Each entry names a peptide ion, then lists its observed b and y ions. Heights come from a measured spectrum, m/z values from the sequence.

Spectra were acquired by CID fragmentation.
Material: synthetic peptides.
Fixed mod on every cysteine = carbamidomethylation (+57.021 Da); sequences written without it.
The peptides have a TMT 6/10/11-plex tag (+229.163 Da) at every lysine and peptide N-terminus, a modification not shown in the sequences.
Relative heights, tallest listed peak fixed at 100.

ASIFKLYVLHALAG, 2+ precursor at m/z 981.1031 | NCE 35
1660.999[1] y13+
1493.950[12] b9+
1380.865[11] b8+
1281.797[5] b7+
1118.734[3] b6+
1005.650[3] b5+
956.556[3] y9+
943.587[48] b13++
908.068[54] b12++
851.526[100] b11++
843.472[3] y8+
831.003[3] y13++
816.008[64] b10++
747.478[42] b9++
730.945[3] y11++
690.936[23] b8++
680.409[2] y7+
648.392[1] b4+
641.402[9] b7++
581.341[3] y6+
468.257[2] y5+

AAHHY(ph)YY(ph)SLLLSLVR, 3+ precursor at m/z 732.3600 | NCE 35
1549.710[6] y11+
1306.681[32] y10+
1143.617[14] y9+
1052.455[1] b6+
1010.980[9] b14++
961.446[7] b13++
947.936[3] y14++
912.418[3] y13++
904.904[6] b12++
900.588[24] y8+
889.392[11] b5+
861.388[13] b11++
843.888[56] y12++
813.556[15] y7+
804.846[16] b10++
775.359[5] y11++
748.304[20] b9++
700.472[100] y6+
691.762[28] b8++
653.844[15] y10++
648.246[39] b7++
646.362[25] b4+
587.388[39] y5+
572.312[2] y9++
526.731[22] b6++
509.303[47] b3+
474.303[29] y4+
450.797[1] y8++
445.200[39] b5++
407.281[2] y7++
387.271[6] y3+
372.244[16] b2+
323.685[23] b4++
301.207[11] b1+
274.187[2] y2+

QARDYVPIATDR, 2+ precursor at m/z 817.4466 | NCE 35
1459.774[100] b11+
1344.747[1] b10+
1243.700[6] b9+
1172.662[7] b8+
1049.526[13] y9+
962.526[20] b6+
934.499[46] y8+
863.457[3] b5+
771.436[4] y7+
730.391[52] b11++
700.394[51] b4+
672.367[20] y6+
638.836[4] y11++
622.353[13] b9++
603.317[9] y10++
586.835[7] b8++
585.367[13] b3+
530.293[3] b7++
481.766[3] b6++
462.231[4] y4+
429.266[4] b2+
358.229[6] b1+

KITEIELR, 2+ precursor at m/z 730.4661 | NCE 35
1285.813[21] b7+
1172.729[100] b6+
1043.687[11] b5+
930.602[47] b4+
873.504[17] y7+
801.560[7] b3+
760.420[15] y6+
700.512[54] b2+
659.372[29] y5+
643.410[37] b7++
587.428[38] b1+
586.868[42] b6++
530.330[44] y4+
522.347[12] b5++
465.805[10] b4++
417.246[2] y3+
288.203[60] y2+

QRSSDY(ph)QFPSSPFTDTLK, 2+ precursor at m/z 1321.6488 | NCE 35
1954.904[10] y14+
1937.863[3] b14+
1839.877[37] y13+
1836.816[7] b13+
1689.747[5] b12+
1596.847[4] y12+
1592.694[7] b11+
1505.662[10] b10+
1468.788[17] y11+
1418.630[5] b9+
1321.720[2] y10+
1224.667[26] y9+
1174.509[38] b7+
1143.038[11] y17++
1137.635[28] y8+
1134.015[20] b17++
1077.473[11] b16++
1064.988[11] y16++
1050.603[53] y7+
1046.451[20] b6+
1026.949[6] b15++
1021.471[2] y15++
977.956[12] y14++
969.435[6] b14++
953.551[9] y6+
920.442[4] y13++
918.911[5] b13++
845.377[6] b12++
806.482[15] y5+
803.421[100] b5+
798.927[5] y12++
796.851[2] b11++
753.335[4] b10++
734.898[4] y11++
705.434[14] y4+
688.394[6] b4+
601.362[3] b3+
590.407[57] y3+
514.330[9] b2+
489.360[5] y2+
376.276[13] y1+

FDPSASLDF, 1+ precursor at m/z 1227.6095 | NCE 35
1062.531[100] b8+
947.504[14] b7+
851.378[4] y8+
834.419[15] b6+
747.387[12] b5+
736.351[7] y7+
676.350[5] b4+
589.318[1] b3+
492.266[76] b2+
377.239[4] b1+